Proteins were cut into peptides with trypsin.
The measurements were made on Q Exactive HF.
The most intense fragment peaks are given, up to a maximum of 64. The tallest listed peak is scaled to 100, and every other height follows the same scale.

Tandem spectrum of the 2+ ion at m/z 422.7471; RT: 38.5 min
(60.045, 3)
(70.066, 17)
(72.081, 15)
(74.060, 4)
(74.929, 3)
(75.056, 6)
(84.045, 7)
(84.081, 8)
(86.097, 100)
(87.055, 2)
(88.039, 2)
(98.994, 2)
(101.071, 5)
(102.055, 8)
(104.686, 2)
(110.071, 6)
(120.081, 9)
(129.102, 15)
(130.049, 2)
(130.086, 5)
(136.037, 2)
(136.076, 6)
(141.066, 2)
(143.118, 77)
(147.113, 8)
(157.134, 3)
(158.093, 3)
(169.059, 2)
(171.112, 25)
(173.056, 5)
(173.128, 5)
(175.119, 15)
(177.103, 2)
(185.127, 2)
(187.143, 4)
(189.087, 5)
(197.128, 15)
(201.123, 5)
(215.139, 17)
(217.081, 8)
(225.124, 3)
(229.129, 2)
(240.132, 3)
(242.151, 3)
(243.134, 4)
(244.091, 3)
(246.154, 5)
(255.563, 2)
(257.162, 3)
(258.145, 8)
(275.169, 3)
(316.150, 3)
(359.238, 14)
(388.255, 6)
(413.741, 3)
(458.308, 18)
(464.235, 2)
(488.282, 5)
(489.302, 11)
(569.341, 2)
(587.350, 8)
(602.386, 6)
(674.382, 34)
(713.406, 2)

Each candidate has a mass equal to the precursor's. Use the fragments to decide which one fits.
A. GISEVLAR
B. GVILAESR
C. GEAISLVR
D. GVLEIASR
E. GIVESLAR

It is A, GISEVLAR. Matched fragment ions of the b and y series: 8 for A, 1 for B, 1 for C, 1 for D and 5 for E.

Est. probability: 0.99
Fragment matches: 86.10 [imm L/I], 143.12 [a2], 674.38 [y6], 171.11 [b2], 458.31 [y4], 175.12 [y1], 72.08 [imm V], 359.24 [y3], 258.15 [b3], 587.35 [y5], 217.08 [SE internal], 102.06 [imm E], 84.05 [imm E-H2O], 189.09 [SE-CO internal], 173.13 [IS-CO internal], 246.15 [y2], 201.12 [IS internal], 60.05 [imm S], 157.13 [LA-CO internal], 158.09 [y1-NH3], 316.15 [SEV internal], 240.13 [b3-H2O], 413.74 [parent-H2O 2+], 229.13 [y2-NH3], 569.34 [y5-H2O], 185.13 [LA internal]